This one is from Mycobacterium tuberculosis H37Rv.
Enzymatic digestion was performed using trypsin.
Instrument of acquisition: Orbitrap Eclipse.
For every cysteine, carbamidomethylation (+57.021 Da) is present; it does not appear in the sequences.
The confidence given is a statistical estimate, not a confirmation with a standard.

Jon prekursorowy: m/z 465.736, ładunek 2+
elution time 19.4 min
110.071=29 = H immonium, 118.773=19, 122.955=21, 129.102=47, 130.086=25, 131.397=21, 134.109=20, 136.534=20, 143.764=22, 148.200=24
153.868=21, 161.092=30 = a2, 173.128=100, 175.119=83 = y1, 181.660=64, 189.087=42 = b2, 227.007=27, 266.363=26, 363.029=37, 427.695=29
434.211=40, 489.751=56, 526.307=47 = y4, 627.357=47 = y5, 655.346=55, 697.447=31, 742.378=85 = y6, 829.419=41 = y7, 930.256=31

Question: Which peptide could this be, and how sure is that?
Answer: TSDTTLHR
Match confidence: firm